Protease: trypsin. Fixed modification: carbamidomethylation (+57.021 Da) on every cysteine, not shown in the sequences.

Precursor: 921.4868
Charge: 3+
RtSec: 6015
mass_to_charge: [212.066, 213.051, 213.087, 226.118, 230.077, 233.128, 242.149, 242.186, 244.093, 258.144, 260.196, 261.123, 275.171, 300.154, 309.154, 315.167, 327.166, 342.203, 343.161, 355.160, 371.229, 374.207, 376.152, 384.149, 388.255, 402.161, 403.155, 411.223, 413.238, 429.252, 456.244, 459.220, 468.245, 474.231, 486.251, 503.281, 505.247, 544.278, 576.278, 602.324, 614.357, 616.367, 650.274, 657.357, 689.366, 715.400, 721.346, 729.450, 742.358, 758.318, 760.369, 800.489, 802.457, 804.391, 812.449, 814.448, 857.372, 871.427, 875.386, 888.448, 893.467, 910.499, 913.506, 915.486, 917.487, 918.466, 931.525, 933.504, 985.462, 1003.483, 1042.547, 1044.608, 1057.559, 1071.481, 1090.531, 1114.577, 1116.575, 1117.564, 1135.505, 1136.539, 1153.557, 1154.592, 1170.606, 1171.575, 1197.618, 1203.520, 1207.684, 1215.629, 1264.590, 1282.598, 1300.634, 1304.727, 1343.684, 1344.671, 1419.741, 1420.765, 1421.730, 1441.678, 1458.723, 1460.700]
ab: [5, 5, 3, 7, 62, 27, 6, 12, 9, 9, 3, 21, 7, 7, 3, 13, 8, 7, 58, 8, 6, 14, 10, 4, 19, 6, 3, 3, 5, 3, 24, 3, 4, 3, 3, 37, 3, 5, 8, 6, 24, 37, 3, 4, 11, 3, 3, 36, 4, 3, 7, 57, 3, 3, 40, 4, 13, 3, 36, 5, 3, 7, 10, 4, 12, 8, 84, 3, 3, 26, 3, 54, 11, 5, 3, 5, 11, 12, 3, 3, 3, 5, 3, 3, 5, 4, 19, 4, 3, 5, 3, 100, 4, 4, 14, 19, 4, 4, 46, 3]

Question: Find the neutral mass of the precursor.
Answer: 2761.439 Da, i.e. (m/z − 1.00728) × 3.

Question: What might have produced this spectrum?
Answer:
1. DNILKPQTFGTQDPYLMALLDLQK (confidence 0.99)

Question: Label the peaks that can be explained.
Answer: 1304.727 is y11, 931.525 is y8, 230.077 is b2, 343.161 is b3, 800.489 is y7, 1044.608 is y9, 1458.723 is b13, 503.281 is y4, 616.367 is y5, 729.450 is y6, 233.128 is int. PY-CO, 456.244 is b4, 261.123 is int. PY, 1207.684 is y10, 388.255 is y3, 1419.741 is y12, 374.207 is int. PYL, 315.167 is a3, 242.186 is int. LK, 1057.559 is b9, 689.366 is int. PYLMAL, 376.152 is int. DPY, 913.506 is y8-H2O, 258.144 is y2-NH3, 244.093 is int. QD, 918.466 is y16-NH3++, 327.166 is int. PQT, 275.171 is y2, 226.118 is int. PQ, 910.499 is b8, 342.203 is int. LLD, 371.229 is y3-NH3, 402.161 is int. GTQD, 242.149 is int. LQ, 213.051 is b2-NH3, 1114.577 is b10, 212.066 is b2-H2O, 1197.618 is b11-H2O, 413.238 is int. ALLD, 1441.678 is b13-NH3, 1343.684 is b12, 915.486 is p-H2O+++, 1215.629 is b11, 893.467 is b8-NH3, 213.087 is int. DP, 429.252 is int. LMAL, 721.346 is b13-NH3++, 505.247 is int. PYLM, 486.251 is y4-NH3, 474.231 is int. PQTF, 309.154 is int. PQT-H2O